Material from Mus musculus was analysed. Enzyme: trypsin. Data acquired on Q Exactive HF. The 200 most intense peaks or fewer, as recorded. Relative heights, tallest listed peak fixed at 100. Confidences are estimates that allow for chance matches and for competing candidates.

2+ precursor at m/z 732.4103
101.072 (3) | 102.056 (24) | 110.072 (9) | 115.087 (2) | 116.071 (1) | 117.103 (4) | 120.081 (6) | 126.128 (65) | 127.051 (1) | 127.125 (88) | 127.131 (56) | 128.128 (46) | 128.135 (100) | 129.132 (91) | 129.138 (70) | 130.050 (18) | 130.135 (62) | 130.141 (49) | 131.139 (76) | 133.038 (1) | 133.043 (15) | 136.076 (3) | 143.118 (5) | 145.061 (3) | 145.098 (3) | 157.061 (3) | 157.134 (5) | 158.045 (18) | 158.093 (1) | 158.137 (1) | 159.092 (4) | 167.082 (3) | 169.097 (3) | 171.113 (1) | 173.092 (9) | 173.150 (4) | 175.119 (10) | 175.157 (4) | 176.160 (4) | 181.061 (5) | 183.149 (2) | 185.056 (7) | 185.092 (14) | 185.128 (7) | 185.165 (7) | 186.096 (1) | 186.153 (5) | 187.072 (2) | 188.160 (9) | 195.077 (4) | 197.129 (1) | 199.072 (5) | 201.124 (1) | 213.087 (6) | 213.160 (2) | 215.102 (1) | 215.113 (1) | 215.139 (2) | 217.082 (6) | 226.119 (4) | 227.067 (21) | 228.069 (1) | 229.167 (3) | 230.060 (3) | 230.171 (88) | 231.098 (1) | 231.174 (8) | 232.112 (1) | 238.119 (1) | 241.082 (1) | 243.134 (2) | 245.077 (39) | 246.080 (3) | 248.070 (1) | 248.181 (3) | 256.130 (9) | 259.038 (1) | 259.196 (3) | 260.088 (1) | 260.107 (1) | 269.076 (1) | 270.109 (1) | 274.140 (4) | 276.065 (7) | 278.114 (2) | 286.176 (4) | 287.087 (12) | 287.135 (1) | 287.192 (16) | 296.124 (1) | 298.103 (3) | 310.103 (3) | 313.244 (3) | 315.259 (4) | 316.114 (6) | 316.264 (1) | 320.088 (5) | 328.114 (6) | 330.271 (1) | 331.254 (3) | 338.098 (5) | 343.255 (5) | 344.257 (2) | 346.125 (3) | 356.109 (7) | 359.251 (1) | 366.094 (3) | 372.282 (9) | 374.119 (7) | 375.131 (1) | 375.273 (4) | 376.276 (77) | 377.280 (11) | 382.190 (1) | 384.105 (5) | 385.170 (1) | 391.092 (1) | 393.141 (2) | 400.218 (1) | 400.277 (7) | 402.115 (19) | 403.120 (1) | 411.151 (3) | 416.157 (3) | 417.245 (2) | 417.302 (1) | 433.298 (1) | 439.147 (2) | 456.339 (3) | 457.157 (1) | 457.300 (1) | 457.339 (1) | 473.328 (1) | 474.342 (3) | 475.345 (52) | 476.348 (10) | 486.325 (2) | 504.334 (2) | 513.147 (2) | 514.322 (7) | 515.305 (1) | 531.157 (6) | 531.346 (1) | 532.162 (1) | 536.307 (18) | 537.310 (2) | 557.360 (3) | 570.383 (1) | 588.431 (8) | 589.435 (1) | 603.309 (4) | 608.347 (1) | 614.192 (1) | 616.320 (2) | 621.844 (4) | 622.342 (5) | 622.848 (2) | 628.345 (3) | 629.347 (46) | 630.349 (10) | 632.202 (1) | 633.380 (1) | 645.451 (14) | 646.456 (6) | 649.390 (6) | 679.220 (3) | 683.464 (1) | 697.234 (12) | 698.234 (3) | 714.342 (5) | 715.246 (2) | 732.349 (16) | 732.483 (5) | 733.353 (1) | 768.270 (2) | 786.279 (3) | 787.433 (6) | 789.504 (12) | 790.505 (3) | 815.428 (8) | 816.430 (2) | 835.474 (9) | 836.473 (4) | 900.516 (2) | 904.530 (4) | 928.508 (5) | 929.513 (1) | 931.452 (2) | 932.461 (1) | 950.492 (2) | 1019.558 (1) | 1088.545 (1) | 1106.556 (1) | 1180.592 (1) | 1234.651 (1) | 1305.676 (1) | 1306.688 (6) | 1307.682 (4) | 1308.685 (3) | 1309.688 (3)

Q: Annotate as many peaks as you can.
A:
y1 +K(tmt)	376.276
y2 +C(cam)	536.307
y3 +L	649.390
y4 +W	835.474
y5 +D	950.492
b1 +(tmt)-G	287.192
b2 +I	400.277
b3 +N	514.322
b4 +D	629.347
b5 +W	815.428
b6 +L	928.508
b7 +C(cam)	1088.545
y1-NH3	359.251
a1	259.196
a2	372.282
a3	486.325
a5	787.433
a6	900.516
int. NDW	416.157
imm C(cam)	133.043
imm W	159.092
whole tag	230.171
reporter ion	126.128
reporter ion	127.125
reporter ion	127.131
reporter ion	128.128
reporter ion	128.135
reporter ion	129.132
reporter ion	129.138
reporter ion	130.135
reporter ion	130.141
reporter ion	131.139
whole tag M+1	231.174
y1 M+1	377.280
y2 M+1	537.310
b4 M+1	630.349
b5 M+1	816.430
y4 M+1	836.473
b6 M+1	929.513

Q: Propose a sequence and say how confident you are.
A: (tmt)-GINDWLC(cam)K(tmt)
Probability correct: 99%

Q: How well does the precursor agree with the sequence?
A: A theoretical m/z of 732.4077 puts the error at +3.6 ppm.

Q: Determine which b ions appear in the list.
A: b1, b2, b3, b4, b5, b6 and b7.